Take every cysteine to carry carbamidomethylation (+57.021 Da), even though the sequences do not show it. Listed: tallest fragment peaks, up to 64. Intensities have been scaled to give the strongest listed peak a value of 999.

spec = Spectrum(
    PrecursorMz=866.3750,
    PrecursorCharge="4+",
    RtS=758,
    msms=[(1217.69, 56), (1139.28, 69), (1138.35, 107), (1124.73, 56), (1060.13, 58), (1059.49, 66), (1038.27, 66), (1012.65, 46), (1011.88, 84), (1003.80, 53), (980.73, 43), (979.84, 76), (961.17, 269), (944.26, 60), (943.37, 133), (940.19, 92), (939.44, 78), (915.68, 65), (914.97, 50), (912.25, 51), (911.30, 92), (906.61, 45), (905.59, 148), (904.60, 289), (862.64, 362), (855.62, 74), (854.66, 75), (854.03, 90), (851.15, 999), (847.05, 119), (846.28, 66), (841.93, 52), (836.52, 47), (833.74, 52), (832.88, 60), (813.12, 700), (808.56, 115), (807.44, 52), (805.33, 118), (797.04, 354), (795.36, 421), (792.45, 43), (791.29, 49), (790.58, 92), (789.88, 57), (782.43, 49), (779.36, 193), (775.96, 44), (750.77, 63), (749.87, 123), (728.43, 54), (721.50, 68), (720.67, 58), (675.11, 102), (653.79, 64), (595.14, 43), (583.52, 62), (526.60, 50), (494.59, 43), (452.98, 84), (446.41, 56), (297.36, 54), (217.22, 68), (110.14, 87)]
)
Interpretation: TDAPAKHDEHDSHHGTNNFYHM[Oxidation]PSHHSPSR
Estimated probability: 99%
Molecular formula: C145H204N50O49S
Precursor error: -0.6 ppm
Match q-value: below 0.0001
Source protein: Cytochrome C oxidase subunit IIa, putative (TGME49_226590, S8EUP1)
Protein positions: 133-162
Protein's organism: Toxoplasma gondii
Identified fragments: {"y4": 446.41, "y7": 807.44, "y8": 904.60, "y8++": 452.98, "y12++": 749.87, "y16++": 943.37, "y17++": 1011.88, "y17+++": 675.11, "b2": 217.22, "b8": 836.52, "b11": 1217.69, "b14++": 789.88, "b20++": 1138.35, "b22+++": 854.03, "H immonium": 110.14, "y8 M+1": 905.59}

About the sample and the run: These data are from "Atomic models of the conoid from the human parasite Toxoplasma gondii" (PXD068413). Biological source: Toxoplasma gondii. Protease used: trypsin. Which instrument? Orbitrap Eclipse. The fragment scans are low resolution (about ±0.5 m/z).